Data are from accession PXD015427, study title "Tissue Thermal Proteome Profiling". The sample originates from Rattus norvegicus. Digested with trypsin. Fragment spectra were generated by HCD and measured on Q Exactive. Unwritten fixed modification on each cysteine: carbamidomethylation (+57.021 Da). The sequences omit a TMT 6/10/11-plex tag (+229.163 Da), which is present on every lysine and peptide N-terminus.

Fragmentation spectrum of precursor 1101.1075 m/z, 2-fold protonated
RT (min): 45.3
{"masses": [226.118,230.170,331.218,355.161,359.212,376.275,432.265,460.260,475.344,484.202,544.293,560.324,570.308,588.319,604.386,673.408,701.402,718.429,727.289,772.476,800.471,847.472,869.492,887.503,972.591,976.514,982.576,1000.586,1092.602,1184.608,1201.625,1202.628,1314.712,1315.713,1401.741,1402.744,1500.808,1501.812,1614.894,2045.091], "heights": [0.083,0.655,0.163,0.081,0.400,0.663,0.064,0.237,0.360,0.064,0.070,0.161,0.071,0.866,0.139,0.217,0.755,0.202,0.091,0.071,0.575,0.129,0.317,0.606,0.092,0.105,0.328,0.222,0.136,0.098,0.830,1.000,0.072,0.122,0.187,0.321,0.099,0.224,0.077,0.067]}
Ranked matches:
1) ETQIVSLPQEENEVK (prob. 99%)
PTMs: only the fixed ones; Molecular formula: C90[13C]8H163N21[15N]2O33; Precursor error: +0.5 ppm; Bond coverage: 13 of 14; Measured neutral mass: 2200.200 Da; Order not shown by the fragments: P8-Q9
Annotated peaks: 376.275 [y1 +K], 475.344 [y2 +V], 604.386 [y3 +E], 718.429 [y4 +N], 847.472 [y5 +E], 976.514 [y6 +E], 1201.625 [y8 +PQ], 1314.712 [y9 +L], 1401.741 [y10 +S], 1500.808 [y11 +V], 359.212 [b1 +E], 460.260 [b2 +T], 588.319 [b3 +Q], 701.402 [b4 +I], 800.471 [b5 +V], 887.503 [b6 +S], 1000.586 [b7 +L], 1184.608 [y8-NH3], 570.308 [b3-H2O], 869.492 [b6-H2O], 982.576 [b7-H2O], 331.218 [a1], 432.265 [a2], 560.324 [a3], 673.408 [a4], 772.476 [a5], 972.591 [a7], 1092.602 [p-NH3²⁺], 226.118 [int(PQ)], 355.161 [int(PQE)], 484.202 [int(PQEE)], 727.289 [int(PQEENE)], 230.170 [tag ion], 1202.628 [y8 M+1]